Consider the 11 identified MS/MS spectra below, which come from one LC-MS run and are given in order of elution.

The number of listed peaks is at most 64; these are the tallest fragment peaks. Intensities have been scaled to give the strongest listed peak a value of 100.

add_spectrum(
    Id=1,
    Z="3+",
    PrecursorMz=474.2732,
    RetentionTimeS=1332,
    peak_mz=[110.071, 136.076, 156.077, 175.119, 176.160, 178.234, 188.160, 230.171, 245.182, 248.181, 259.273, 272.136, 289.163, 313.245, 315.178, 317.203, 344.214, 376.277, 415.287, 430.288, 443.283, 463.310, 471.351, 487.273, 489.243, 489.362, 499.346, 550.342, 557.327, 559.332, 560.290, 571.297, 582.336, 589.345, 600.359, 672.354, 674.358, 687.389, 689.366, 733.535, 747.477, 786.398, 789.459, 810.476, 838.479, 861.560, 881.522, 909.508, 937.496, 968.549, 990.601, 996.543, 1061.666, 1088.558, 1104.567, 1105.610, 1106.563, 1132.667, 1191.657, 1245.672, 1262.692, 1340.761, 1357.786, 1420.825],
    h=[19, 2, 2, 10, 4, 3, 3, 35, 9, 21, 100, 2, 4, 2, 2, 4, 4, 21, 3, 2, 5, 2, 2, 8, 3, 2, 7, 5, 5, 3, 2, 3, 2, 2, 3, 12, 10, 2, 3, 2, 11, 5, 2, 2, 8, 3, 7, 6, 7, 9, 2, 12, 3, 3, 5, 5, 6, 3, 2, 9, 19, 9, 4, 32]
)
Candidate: (tmt)-SLEDTK(tmt)NR (confidence 0.90)
Marked peaks:
175.119: y1
289.163: y2
747.477: y4
317.203: b1
430.288: b2
559.332: b3
674.358: b4
1132.667: b6
272.136: y2-NH3
487.273: y6-H2O^2+
1420.825: prec
230.171: intact tag

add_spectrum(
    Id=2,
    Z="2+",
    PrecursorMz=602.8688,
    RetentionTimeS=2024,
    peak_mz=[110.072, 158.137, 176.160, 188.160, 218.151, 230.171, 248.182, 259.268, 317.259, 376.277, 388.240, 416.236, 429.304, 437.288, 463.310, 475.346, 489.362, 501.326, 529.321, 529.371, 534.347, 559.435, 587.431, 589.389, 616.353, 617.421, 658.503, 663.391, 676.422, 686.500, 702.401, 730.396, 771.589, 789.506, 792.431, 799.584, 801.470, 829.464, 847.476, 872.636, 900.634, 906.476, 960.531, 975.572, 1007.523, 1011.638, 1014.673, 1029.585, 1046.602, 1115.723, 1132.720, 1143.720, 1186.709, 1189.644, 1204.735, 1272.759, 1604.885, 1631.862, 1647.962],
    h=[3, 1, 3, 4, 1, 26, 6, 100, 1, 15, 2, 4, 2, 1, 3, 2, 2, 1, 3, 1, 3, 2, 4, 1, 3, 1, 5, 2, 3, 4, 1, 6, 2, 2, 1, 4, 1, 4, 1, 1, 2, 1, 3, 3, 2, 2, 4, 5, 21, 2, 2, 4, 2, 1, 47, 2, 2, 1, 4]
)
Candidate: (tmt)-GELSNVK(tmt) (confidence 0.90)
Marked peaks:
376.277: y1
475.346: y2
589.389: y3
676.422: y4
789.506: y5
416.236: b2
529.321: b3
616.353: b4
730.396: b5
829.464: b6
388.240: a2
501.326: a3
702.401: a5
801.470: a6
1204.735: prec
230.171: intact tag

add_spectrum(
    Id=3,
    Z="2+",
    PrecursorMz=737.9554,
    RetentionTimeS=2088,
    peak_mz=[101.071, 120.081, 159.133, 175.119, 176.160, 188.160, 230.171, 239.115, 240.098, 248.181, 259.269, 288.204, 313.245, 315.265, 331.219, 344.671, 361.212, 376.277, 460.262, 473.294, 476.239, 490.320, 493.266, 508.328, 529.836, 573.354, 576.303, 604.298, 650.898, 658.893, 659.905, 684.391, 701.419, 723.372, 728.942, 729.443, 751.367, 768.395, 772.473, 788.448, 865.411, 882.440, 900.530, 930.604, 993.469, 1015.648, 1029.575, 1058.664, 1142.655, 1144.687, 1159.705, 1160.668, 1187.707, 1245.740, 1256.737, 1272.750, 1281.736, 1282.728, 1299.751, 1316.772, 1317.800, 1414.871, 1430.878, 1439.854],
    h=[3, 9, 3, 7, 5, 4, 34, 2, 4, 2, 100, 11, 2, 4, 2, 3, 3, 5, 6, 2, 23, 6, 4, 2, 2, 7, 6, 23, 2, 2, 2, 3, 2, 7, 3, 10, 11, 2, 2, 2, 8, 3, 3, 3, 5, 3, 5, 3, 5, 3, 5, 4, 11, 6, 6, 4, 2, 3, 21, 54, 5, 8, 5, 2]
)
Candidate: (tmt)-TEIK(tmt)QELR (confidence 0.90)
Marked peaks:
175.119: y1
288.204: y2
1015.648: y6
508.328: y6^2+
1144.687: y7
331.219: b1
460.262: b2
930.604: b4
1058.664: b5
529.836: b5^2+
1187.707: b6
650.898: b7^2+
1159.705: a6
729.443: prec-NH3^2+
101.071: Q immonium
230.171: intact tag

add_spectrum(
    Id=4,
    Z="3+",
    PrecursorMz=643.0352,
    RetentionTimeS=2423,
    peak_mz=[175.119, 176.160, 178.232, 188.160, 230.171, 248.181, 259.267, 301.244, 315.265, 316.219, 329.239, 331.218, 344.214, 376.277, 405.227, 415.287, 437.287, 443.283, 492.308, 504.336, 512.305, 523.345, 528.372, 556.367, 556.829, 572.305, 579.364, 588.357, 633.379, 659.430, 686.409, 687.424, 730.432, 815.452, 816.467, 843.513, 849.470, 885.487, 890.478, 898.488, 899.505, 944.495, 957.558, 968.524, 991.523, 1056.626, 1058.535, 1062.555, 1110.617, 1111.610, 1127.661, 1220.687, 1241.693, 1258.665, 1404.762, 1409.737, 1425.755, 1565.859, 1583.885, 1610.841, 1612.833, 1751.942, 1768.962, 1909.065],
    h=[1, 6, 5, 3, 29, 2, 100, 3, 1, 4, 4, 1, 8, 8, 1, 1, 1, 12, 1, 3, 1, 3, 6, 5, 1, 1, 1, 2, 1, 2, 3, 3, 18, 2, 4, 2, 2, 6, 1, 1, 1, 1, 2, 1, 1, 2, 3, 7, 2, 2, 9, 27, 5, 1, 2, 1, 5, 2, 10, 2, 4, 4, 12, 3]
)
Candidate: (tmt)-NPAK(tmt)NEEYFK(tmt) (confidence 0.99)
Marked peaks:
376.277: y1
523.345: y2
686.409: y3
815.452: y4
944.495: y5
1058.535: y6
1583.885: y9
344.214: b1
512.305: b3
492.308: b5^2+
556.829: b6^2+
1241.693: b7
1404.762: b8
316.219: a1
230.171: intact tag
Likely also present: (tmt)-VNIPEQK(tmt), 2+, precursor 643.40. Ions: b2 443.283, y2 504.336, b3 556.367, y3 633.379, y4 730.432, y5 843.513, y6 957.558

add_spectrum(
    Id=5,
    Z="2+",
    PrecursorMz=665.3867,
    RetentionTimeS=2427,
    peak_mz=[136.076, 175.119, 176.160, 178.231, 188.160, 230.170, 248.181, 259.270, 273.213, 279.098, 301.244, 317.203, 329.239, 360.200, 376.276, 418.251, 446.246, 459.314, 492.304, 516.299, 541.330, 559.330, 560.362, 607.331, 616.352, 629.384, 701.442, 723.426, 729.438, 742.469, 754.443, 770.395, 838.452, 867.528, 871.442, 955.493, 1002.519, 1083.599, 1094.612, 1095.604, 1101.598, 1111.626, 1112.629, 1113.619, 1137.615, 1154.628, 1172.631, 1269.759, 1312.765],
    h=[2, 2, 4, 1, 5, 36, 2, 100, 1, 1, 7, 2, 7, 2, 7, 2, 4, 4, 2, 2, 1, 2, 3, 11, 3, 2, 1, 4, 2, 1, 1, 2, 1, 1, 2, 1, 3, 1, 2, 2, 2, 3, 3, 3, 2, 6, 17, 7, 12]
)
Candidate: (tmt)-ATNILVEGQR (confidence 0.90)
Marked peaks:
175.119: y1
360.200: y3
516.299: b3
629.384: b4
742.469: b5
273.213: a1
230.170: intact tag

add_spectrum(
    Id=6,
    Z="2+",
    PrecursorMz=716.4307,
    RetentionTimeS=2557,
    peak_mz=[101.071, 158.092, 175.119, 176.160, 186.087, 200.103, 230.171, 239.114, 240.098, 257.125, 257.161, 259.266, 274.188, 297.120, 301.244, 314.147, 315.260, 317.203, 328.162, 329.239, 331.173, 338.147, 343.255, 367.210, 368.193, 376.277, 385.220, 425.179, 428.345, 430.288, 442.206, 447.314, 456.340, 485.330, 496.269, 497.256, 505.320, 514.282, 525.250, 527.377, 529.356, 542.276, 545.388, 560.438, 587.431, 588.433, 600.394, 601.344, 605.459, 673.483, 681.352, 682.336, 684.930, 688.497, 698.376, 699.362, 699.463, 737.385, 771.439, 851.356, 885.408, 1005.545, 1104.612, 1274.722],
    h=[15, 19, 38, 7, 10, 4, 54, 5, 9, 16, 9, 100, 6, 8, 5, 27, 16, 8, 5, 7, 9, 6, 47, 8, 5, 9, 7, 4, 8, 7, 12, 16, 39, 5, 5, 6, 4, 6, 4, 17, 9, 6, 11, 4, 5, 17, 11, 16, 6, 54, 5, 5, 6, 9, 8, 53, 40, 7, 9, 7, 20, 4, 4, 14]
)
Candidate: (tmt)-SIVAVGNDAK(tmt) (confidence 0.90)
Marked peaks:
376.277: y1
447.314: y2
367.210: y5^2+
317.203: b1
430.288: b2
529.356: b3
600.394: b4
699.463: b5
230.171: intact tag

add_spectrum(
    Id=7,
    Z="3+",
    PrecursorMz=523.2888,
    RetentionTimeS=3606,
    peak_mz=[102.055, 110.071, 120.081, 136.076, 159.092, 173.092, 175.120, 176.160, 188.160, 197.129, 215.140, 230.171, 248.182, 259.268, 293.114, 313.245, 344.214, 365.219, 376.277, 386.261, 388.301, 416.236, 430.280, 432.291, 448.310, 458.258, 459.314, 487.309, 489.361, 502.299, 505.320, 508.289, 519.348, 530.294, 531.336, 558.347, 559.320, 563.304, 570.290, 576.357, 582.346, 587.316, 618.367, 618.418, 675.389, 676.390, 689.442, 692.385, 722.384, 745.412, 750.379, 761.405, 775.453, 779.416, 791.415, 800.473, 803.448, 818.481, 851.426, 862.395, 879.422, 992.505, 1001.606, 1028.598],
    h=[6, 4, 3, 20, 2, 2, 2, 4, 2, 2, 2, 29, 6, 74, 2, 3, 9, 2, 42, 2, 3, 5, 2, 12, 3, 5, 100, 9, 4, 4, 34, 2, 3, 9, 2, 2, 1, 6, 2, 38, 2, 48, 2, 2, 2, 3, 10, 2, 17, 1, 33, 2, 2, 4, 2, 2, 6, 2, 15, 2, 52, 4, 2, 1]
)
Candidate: (tmt)-NWGYELAEK(tmt) (confidence 0.99)
Marked peaks:
376.277: y1
505.320: y2
576.357: y3
689.442: y4
818.481: y5
344.214: b1
530.294: b2
587.316: b3
750.379: b4
879.422: b5
992.505: b6
487.309: y2-H2O
558.347: y3-H2O
800.473: y5-H2O
570.290: b3-NH3
862.395: b5-NH3
502.299: a2
559.320: a3
722.384: a4
851.426: a5
293.114: internal-YE
102.055: E immonium
136.076: Y immonium
159.092: W immonium
230.171: intact tag

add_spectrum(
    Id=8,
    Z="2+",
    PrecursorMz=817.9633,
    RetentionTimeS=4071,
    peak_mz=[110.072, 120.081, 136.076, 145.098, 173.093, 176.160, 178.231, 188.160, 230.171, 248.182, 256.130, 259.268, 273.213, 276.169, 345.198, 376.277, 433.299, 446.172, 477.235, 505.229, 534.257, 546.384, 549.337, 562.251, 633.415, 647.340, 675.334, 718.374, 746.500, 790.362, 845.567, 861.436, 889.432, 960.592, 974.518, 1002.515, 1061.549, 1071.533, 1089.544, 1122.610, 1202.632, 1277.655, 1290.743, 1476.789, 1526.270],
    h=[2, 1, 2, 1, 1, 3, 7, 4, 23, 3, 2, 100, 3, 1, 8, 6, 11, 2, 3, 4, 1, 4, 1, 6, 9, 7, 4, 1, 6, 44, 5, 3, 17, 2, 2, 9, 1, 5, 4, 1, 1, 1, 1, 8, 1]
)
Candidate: (tmt)-DC(cam)GLDVISIGK(tmt) (confidence 0.99)
Marked peaks:
376.277: y1
433.299: y2
546.384: y3
633.415: y4
746.500: y5
845.567: y6
960.592: y7
1290.743: y10
345.198: b1
505.229: b2
562.251: b3
675.334: b4
790.362: b5
889.432: b6
1002.515: b7
1089.544: b8
1202.632: b9
1071.533: b8-H2O
477.235: a2
534.257: a3
647.340: a4
861.436: a6
974.518: a7
1061.549: a8
446.172: internal-C(cam)GLD
230.171: intact tag

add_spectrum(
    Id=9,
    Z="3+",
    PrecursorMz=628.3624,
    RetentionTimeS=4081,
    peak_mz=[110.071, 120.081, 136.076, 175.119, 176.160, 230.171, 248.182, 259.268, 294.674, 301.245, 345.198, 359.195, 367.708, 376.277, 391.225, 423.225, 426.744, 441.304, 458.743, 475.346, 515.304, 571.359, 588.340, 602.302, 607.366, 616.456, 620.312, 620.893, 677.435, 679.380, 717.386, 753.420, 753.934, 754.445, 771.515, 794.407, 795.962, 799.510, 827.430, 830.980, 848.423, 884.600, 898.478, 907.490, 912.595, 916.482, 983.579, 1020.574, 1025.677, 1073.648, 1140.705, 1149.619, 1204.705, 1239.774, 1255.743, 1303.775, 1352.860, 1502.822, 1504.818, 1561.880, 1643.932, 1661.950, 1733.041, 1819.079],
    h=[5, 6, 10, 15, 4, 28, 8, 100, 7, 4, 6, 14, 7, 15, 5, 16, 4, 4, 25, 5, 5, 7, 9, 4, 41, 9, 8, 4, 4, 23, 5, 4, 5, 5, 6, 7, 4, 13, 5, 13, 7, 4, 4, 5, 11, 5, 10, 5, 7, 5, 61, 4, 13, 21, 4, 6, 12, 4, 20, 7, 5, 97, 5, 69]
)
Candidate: (tmt)-M(ox)K(tmt)ELIDVLYER (confidence 0.90)
Marked peaks:
175.119: y1
679.380: y5
794.407: y6
907.490: y7
1020.574: y8
1149.619: y9
1204.705: b6
1303.775: b7
799.510: b3-CH4SO
912.595: b4-CH4SO
1025.677: b5-CH4SO
1140.705: b6-CH4SO
1239.774: b7-CH4SO
1352.860: b8-CH4SO
136.076: Y immonium
230.171: intact tag

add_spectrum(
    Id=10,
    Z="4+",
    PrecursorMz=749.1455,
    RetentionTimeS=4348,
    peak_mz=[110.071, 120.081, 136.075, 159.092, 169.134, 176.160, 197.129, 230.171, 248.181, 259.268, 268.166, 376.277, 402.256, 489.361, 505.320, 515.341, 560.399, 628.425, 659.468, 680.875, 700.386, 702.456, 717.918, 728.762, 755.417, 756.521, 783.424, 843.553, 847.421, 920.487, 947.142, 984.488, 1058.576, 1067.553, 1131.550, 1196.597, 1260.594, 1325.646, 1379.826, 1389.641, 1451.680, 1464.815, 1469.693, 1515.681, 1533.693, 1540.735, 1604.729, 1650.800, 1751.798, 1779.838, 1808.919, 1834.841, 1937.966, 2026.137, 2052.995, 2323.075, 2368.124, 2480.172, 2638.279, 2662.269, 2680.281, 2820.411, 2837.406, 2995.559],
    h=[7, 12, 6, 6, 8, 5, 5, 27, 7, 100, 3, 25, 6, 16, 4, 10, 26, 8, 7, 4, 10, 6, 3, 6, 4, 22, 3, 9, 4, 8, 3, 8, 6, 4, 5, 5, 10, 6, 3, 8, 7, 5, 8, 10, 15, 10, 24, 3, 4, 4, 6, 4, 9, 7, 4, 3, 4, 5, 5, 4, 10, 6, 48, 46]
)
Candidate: (tmt)-VGAQNM(ox)HFEESGAFTGEISPVALK(tmt) (confidence 0.90)
Marked peaks:
376.277: y1
489.361: y2
560.399: y3
659.468: y4
756.521: y5
843.553: y6
1196.597: y20-NH3^2+
1515.681: b12-NH3
1834.841: b15-NH3
268.166: internal-PVA
110.071: H immonium
120.081: F immonium
230.171: intact tag

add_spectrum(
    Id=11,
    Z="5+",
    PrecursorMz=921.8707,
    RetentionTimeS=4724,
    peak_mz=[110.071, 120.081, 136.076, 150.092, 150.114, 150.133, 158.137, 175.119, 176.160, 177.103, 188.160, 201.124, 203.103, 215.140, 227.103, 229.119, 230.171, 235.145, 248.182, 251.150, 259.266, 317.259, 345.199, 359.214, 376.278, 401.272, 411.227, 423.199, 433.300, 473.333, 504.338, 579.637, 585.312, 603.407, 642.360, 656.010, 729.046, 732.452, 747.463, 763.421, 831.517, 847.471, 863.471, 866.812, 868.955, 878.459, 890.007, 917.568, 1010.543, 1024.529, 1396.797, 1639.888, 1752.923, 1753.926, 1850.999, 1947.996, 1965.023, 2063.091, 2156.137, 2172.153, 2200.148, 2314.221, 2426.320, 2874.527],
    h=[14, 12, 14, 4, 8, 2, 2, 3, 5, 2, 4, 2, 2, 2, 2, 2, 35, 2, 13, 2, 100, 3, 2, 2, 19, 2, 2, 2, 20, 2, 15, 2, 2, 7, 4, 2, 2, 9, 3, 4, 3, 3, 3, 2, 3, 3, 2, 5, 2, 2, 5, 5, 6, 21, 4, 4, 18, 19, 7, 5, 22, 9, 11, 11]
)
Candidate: (tmt)-ETHK(tmt)AEEIENNPNVHILLGYDC(cam)EGFGDAYVEVAGK(tmt) (confidence 0.90)
Marked peaks:
376.278: y1
433.300: y2
504.338: y3
603.407: y4
732.452: y5
831.517: y6
359.214: b1
642.360: b7^2+
1396.797: b8
763.421: b9^2+
1639.888: b10
1753.926: b11
585.312: b11^3+
1850.999: b12
1965.023: b13
2314.221: b16
847.471: b18^3+
868.955: b11-NH3^2+
1947.996: b13-NH3
110.071: H immonium
120.081: F immonium
136.076: Y immonium
230.171: intact tag

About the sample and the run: Sample origin: Bacillus subtilis PY79. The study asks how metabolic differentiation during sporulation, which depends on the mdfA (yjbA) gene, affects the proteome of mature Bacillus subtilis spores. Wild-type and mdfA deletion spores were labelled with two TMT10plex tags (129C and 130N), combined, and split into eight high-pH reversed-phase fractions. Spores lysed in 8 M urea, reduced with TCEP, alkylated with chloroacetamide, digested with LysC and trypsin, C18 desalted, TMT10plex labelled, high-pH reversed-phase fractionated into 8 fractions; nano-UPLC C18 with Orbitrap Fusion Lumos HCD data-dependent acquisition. Conditions of this sample: strain: PY79; material: mature spores; extract: high pH reversed-phase peptide fraction; fraction: 4. The proteins were cleaved with trypsin.